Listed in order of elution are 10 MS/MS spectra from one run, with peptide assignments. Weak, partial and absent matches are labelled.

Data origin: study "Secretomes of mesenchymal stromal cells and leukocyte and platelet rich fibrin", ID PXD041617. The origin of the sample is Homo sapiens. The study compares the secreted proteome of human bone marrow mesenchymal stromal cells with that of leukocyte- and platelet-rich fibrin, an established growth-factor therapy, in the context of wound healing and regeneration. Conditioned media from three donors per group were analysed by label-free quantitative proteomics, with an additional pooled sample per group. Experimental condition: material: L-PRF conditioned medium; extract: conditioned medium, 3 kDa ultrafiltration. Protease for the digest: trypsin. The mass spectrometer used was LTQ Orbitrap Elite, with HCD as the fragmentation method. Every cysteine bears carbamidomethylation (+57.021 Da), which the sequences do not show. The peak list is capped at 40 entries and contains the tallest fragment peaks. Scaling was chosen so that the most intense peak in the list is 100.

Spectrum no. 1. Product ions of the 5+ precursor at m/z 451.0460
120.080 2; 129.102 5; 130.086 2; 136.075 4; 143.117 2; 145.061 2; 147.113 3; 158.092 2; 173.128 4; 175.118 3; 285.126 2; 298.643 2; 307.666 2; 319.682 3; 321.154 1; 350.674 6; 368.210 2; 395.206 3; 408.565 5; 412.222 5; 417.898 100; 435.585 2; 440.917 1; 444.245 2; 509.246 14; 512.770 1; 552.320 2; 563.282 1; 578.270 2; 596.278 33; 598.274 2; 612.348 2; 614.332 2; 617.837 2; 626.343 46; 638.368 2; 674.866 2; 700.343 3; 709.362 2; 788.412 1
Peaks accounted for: 175.12 is y1 | 395.21 is y3 | 509.25 is y5 | 596.28 is y6 | 298.64 is y6++ | 709.36 is y7 | 307.67 is b5++ | 626.34 is b11++ | 417.90 is b11+++ | 674.87 is b12++ | 158.09 is y1-NH3 | 321.15 is y2-NH3 | 578.27 is y6-H2O | 788.41 is y8-H2O | 145.06 is internal SG | 136.08 is Y immonium
Top hit: KREEAP(+15.99)SLRPAPPPISGGGYR
ID confidence: 20%
Other possibilities: KREEAPSLRP(+15.99)APPPISGGGYR (20%)
The site of the modification is ambiguous.
Neutral mass: 2250.194 Da

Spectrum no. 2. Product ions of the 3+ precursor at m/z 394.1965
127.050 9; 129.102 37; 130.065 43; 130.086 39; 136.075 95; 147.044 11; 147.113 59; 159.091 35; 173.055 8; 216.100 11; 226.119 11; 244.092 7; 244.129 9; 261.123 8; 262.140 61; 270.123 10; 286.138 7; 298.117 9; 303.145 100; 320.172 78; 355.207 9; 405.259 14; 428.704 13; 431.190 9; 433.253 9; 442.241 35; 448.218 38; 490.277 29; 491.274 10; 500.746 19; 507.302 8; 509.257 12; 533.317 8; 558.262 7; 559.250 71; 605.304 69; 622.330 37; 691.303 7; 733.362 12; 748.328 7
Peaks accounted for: 147.11 is y1 | 262.14 is y2 | 448.22 is y3 | 691.30 is y5 | 748.33 is y6 | 509.26 is y8++ | 320.17 is b2 | 433.25 is b3 | 490.28 is b4 | 605.30 is b5 | 733.36 is b6 | 129.10 is y1-H2O | 130.09 is y1-NH3 | 244.13 is y2-H2O | 431.19 is y3-NH3 | 216.10 is y3-NH3++ | 558.26 is y4-H2O | 559.25 is y4-NH3 | 500.75 is y8-NH3++ | 303.15 is b2-NH3 | 405.26 is a3 | 173.06 is internal GD | 244.09 is internal DQ | 286.14 is internal IGD | 442.24 is internal RIGD | 136.08 is Y immonium | 159.09 is W immonium
Top hit: YRIGDQWDK
ID confidence: 99%
PTMs: none
Elemental formula: C53H77N15O16
Neutral mass: 1179.568 Da

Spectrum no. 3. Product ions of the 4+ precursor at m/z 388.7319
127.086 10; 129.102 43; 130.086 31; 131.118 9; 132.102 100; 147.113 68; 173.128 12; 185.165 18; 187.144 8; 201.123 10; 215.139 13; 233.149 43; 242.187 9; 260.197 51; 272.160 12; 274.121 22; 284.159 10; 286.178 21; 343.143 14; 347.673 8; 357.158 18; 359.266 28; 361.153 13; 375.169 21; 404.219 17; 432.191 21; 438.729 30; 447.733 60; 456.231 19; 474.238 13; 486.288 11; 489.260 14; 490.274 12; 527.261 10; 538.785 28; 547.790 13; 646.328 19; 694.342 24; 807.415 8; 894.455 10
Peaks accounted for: 147.11 is y1 | 260.20 is y2 | 359.27 is y3 | 694.34 is b5 | 347.67 is b5++ | 404.22 is b6++ | 894.46 is b7 | 447.73 is b7++ | 547.79 is b9++ | 129.10 is y1-H2O | 130.09 is y1-NH3 | 242.19 is y2-H2O | 438.73 is b7-H2O++ | 538.79 is b9-H2O++ | 173.13 is internal LS-CO | 201.12 is internal LS | 286.18 is internal SVV
Top hit: VWDRHLSISVVLK
ID confidence: 99%
PTMs: none
Elemental formula: C72H118N20O18
Neutral mass: 1550.898 Da

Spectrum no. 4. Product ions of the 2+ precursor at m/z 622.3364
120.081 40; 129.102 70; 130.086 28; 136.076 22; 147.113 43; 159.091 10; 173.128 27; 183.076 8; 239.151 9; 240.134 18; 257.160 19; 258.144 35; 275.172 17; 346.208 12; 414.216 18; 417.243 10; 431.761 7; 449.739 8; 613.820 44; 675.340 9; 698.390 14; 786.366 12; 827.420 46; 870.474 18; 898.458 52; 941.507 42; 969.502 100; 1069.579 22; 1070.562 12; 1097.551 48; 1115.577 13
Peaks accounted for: 147.11 is y1 | 275.17 is y2 | 346.21 is y3 | 417.24 is y4 | 675.34 is y6 | 698.39 is b6 | 827.42 is b7 | 414.22 is b7++ | 898.46 is b8 | 449.74 is b8++ | 969.50 is b9 | 1097.55 is b10 | 129.10 is y1-H2O | 130.09 is y1-NH3 | 257.16 is y2-H2O | 258.14 is y2-NH3 | 786.37 is y7-H2O | 870.47 is a8 | 941.51 is a9 | 613.82 is precursor-NH3++
Top hit: LARVEEEAAQK
ID confidence: 99%
PTMs: none
Elemental formula: C52H90N16O19
Neutral mass: 1242.658 Da

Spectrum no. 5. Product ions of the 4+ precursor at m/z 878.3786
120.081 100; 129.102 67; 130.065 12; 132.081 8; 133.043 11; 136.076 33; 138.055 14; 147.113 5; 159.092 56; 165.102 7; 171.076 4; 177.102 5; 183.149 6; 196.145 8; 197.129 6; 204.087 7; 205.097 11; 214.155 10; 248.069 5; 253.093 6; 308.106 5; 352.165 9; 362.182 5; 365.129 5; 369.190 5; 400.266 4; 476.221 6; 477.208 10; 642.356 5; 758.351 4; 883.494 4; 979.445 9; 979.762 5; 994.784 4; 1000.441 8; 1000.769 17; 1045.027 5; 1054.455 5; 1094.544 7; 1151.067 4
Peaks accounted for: 147.11 is y1 | 758.35 is y12++ | 1000.44 is y25+++ | 205.10 is b2 | 352.17 is b3 | 129.10 is y1-H2O | 177.10 is a2 | 308.11 is internal FC | 365.13 is internal GFC | 120.08 is F immonium | 133.04 is C(cam) immonium | 136.08 is Y immonium | 159.09 is W immonium | 1000.77 is y25+++ 13C
Top hit: FGFCPMAAHEEICTTNEGVM(+15.99)YRIGDQW(+31.99)DK
ID confidence: 30%
Neutral mass: 3509.485 Da

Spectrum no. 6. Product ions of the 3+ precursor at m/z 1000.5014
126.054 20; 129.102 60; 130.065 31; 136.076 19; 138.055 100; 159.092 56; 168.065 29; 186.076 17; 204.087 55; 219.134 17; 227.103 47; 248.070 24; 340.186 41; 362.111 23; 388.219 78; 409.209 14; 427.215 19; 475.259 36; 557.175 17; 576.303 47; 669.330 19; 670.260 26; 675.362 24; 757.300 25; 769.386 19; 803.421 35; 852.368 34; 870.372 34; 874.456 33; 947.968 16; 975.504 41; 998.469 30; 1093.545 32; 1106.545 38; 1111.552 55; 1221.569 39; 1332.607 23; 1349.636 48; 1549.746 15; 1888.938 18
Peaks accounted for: 388.22 is y4 | 475.26 is y5 | 576.30 is y6 | 675.36 is y7 | 803.42 is y8 | 874.46 is y9 | 975.50 is y10 | 1106.55 is y11 | 1221.57 is y12 | 1349.64 is y13 | 1549.75 is y15 | 1888.94 is y18 | 557.18 is b5 | 670.26 is b6 | 757.30 is b7 | 870.37 is b8 | 998.47 is b9 | 1111.55 is b10 | 669.33 is b12++ | 769.39 is b14++ | 129.10 is y1-H2O | 1332.61 is y13-NH3 | 852.37 is b8-H2O | 1093.55 is b10-H2O | 227.10 is internal PE | 340.19 is internal IPE | 427.22 is internal PEIS
Top hit: GSHCDLSLKIPEISIQDMTAQVTSPSGK
ID confidence: 99%
PTMs: only the fixed ones
Elemental formula: C126H211N35O45S2
Neutral mass: 2998.482 Da

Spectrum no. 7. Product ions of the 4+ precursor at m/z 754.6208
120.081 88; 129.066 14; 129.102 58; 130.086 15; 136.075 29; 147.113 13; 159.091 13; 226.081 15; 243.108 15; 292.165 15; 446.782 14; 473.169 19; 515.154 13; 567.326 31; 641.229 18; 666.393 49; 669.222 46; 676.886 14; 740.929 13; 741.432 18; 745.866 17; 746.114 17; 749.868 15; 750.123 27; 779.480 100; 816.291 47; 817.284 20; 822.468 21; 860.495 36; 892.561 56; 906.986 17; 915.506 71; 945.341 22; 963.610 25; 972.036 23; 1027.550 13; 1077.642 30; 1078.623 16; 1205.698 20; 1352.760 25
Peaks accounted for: 147.11 is y1 | 567.33 is y4 | 666.39 is y5 | 779.48 is y6 | 892.56 is y7 | 446.78 is y7++ | 963.61 is y8 | 1077.64 is y9 | 1205.70 is y10 | 1352.76 is y11 | 676.89 is y11++ | 740.93 is y12++ | 822.47 is y13++ | 915.51 is y15++ | 972.04 is y16++ | 243.11 is b2 | 669.22 is b5 | 816.29 is b6 | 945.34 is b7 | 129.10 is y1-H2O | 130.09 is y1-NH3 | 906.99 is y15-NH3++ | 1027.55 is y17-NH3++ | 226.08 is b2-NH3 | 641.23 is a5 | 750.12 is precursor-H2O++++ | 292.17 is internal YK | 120.08 is F immonium | 136.08 is Y immonium | 741.43 is y12++ 13C
Top hit: QNCELFEQLGEYKFQNALLVRYTK and an aluminium ion in place of three protons (+23.958 Da), position not fixed by the fragments
ID confidence: 90%
Neutral mass: 3014.454 Da

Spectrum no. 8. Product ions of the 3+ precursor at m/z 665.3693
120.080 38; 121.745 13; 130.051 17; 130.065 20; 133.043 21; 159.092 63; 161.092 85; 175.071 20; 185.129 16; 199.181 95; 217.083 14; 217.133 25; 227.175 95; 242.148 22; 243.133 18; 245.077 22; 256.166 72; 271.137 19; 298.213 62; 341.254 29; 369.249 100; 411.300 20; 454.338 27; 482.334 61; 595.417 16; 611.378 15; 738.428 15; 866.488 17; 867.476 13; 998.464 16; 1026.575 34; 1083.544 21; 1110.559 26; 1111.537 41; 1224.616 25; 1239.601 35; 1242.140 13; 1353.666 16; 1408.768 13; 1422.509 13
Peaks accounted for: 161.09 is y2 | 1026.58 is y11 | 227.18 is b2 | 298.21 is b3 | 369.25 is b4 | 482.33 is b5 | 595.42 is b6 | 199.18 is a2 | 341.25 is a4 | 454.34 is a5 | 185.13 is internal LA | 217.08 is internal ED-CO | 242.15 is internal LQ | 243.13 is internal LE | 245.08 is internal ED | 256.17 is internal LAA
Top hit: LLAALLEDEGGSGRPLLQAA
ID confidence: 90%
PTMs: none
Elemental formula: C87H148N24O29
Neutral mass: 1993.086 Da

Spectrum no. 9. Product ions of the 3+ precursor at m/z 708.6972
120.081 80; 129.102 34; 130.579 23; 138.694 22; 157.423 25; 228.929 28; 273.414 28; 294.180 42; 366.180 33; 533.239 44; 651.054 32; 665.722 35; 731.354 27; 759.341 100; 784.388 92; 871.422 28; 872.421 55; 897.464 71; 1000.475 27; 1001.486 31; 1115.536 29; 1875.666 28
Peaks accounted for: 294.18 is y2 | 784.39 is y6 | 897.46 is y7 | 533.24 is b4 | 759.34 is b6 | 872.42 is b7 | 1000.48 is b8 | 129.10 is y1-H2O | 120.08 is F immonium | 1001.49 is b8 13C
Top hit: FDRNPELQNLLLDDFFK
ID confidence: 90%
PTMs: none
Elemental formula: C98H146N24O29
Neutral mass: 2123.070 Da

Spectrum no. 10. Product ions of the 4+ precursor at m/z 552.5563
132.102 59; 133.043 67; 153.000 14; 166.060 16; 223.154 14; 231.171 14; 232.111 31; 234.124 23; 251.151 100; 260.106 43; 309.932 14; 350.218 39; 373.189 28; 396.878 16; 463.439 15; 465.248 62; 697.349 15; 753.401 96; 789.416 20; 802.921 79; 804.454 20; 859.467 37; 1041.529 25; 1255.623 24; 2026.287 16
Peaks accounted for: 132.10 is y1 | 231.17 is y2 | 251.15 is b2 | 350.22 is b3 | 465.25 is b4 | 753.40 is b13++ | 802.92 is b14++ | 859.47 is b15++ | 373.19 is y3-H2O | 223.15 is a2 | 232.11 is internal VC-CO | 260.11 is internal VC | 133.04 is C(cam) immonium
Top hit: LHVDPENFRLLGNVLVCVL
ID confidence: 90%
PTMs: only the fixed ones
Elemental formula: C100H163N27O27S
Neutral mass: 2206.196 Da